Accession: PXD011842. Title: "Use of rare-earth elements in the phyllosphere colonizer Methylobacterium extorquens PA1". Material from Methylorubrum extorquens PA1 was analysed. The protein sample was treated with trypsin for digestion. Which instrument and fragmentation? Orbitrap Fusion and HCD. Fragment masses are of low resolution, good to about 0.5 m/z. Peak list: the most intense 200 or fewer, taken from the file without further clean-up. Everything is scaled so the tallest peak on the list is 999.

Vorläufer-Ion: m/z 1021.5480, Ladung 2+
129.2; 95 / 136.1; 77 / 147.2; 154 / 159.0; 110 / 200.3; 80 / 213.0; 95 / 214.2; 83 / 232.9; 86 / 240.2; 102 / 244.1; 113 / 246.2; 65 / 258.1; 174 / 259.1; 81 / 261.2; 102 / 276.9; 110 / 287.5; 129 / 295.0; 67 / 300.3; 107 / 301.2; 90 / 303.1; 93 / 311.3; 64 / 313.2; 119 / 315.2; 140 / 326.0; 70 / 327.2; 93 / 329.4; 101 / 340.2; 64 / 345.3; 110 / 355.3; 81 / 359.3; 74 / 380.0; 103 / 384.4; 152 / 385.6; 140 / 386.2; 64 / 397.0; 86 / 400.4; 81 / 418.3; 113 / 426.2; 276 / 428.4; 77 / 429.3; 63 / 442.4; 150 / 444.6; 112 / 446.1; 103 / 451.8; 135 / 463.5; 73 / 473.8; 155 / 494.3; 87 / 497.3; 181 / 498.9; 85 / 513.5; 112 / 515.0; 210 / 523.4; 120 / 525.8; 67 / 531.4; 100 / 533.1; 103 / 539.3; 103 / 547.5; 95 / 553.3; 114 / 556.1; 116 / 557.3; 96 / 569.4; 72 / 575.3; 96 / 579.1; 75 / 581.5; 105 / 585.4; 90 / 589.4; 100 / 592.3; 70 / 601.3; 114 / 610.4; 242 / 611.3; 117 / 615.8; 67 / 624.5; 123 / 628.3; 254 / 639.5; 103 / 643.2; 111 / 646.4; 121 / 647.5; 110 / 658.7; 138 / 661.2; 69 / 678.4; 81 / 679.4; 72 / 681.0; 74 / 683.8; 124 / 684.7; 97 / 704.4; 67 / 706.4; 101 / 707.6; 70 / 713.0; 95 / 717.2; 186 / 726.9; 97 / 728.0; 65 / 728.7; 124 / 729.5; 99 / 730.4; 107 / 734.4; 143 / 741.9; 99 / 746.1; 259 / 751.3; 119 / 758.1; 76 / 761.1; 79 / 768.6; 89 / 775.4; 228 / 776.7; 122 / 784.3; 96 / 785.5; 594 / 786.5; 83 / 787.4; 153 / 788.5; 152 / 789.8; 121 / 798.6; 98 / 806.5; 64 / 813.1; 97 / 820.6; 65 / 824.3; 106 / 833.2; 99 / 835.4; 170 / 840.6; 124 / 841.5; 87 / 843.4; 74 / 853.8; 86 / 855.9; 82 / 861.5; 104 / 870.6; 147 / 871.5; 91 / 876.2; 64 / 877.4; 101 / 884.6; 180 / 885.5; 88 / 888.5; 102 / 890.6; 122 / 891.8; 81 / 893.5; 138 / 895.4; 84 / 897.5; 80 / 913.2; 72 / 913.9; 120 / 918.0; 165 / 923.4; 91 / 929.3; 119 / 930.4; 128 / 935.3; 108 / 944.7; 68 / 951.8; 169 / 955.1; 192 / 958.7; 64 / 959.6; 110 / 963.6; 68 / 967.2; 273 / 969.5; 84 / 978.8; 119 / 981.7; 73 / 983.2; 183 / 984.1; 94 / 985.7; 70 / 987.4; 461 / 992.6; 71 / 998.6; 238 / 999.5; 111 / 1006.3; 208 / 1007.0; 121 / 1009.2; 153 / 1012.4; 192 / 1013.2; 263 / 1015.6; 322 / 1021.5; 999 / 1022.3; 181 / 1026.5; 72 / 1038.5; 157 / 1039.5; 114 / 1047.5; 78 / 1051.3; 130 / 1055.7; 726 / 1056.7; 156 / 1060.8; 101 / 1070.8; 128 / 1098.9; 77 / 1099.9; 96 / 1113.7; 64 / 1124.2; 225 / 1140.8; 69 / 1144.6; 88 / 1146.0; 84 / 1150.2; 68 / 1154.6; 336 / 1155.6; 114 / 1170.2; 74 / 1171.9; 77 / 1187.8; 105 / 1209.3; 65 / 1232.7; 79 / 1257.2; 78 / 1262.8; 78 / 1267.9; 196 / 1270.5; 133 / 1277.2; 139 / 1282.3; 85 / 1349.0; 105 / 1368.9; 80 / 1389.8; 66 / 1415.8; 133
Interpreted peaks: 1055.7 -> y11 | 785.5 -> y8 | 987.4 -> b10 | 1154.6 -> y12 | 426.2 -> b5-H2O | 628.3 -> b7 | 998.6 -> y10 | 775.4 -> b8 | 884.6 -> y9 | 258.1 -> b3 | 1056.7 -> y11 M+1 | 147.2 -> y1 | 1155.6 -> y12 M+1 | 999.5 -> y10 M+1 | 345.3 -> y3 | 888.5 -> b9 | 885.5 -> y9 M+1 | 969.5 -> b10-H2O | 786.5 -> y8 M+1 | 1026.5 -> b11-H2O | 246.2 -> y2
Putative peptide: EAGADALFLVGNVGPSAQVVK
Est. probability: 99%
Molecular formula: C91H148N24O29
Theoretical neutral mass: 2041.0844 Da
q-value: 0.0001
Order taken from the database: E1-G3, A4-L7, G14-Q18